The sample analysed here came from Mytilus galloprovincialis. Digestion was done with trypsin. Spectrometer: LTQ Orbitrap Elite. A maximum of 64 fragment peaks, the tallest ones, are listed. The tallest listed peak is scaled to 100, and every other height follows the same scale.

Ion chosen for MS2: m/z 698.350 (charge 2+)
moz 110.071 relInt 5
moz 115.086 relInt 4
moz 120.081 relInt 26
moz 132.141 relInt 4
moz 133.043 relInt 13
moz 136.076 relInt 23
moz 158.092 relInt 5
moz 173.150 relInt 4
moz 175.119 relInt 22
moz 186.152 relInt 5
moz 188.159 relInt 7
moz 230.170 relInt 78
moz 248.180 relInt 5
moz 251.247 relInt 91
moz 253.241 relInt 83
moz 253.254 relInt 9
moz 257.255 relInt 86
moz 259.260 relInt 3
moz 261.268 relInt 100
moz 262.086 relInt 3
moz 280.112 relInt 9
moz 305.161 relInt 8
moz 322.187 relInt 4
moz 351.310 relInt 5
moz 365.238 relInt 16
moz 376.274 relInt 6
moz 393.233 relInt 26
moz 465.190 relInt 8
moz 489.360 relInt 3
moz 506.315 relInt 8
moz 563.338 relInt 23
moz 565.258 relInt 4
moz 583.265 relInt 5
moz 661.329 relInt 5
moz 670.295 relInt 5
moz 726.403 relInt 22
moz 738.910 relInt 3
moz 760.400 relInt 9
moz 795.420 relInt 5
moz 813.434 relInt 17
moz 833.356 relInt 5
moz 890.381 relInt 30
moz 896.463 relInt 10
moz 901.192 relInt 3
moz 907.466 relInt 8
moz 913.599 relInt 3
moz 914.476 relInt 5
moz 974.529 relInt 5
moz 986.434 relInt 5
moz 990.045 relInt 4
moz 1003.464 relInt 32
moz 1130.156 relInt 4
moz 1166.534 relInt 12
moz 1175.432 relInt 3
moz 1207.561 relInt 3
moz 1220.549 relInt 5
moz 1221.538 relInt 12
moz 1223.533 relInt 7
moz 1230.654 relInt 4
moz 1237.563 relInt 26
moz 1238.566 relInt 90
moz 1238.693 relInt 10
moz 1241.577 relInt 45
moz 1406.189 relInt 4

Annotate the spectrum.
y1 175.119, y2 322.187, y4 583.265, y5 670.295, y6 833.356, y7 890.381, y8 1003.464, b1 393.233, b2 506.315, b3 563.338, b4 726.403, b5 813.434, b6 914.476, y1-NH3 158.092, y2-NH3 305.161, y3-NH3 465.190, y4-H2O 565.258, y8-NH3 986.434, b5-H2O 795.420, b6-H2O 896.463, a1 365.238, Imm-F 120.081, Imm-C(cam) 133.043, Imm-Y 136.076, tag ion 230.170

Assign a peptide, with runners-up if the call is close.
(tmt)-YLGYSTC(cam)FR, very high, 99%

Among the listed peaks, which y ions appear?
y1, y2, y4, y5, y6, y7 and y8.

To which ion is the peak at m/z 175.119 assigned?
Peak m/z 175.119 -> y1: the last residue (R), charge 1+.

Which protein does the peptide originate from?
serine--tRNA ligase (MGAL_10B017460, A0A8B6DXE5), residues 294 to 302.